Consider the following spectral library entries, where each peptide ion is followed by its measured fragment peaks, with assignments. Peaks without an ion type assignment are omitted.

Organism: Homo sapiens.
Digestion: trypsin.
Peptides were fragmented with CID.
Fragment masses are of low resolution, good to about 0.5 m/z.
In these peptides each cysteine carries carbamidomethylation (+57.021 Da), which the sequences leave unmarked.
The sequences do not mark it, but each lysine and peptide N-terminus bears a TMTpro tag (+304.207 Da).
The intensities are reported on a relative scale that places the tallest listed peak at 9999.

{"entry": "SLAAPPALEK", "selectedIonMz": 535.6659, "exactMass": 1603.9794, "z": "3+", "peakList": [[347.2, 643, "y3^2+"], [372.7, 521, "b5^2+"], [421.2, 447, "b6^2+"], [451.3, 5141, "y1"], [452.3, 628, "y1 isotope"], [456.7, 2517, "b7^2+"], [479.8, 9999, "y6^2+"], [513.3, 5546, "b8^2+"], [515.2, 1084, "y7^2+"], [576.4, 723, "b3"], [577.8, 2463, "b9^2+"], [580.4, 4863, "y2"], [581.3, 957, "y2 isotope"], [647.4, 8944, "b4"], [648.4, 2149, "b4 isotope"], [693.4, 698, "y3"], [861.6, 535, "y5"], [912.6, 839, "b7"]]}
Match confidence: secure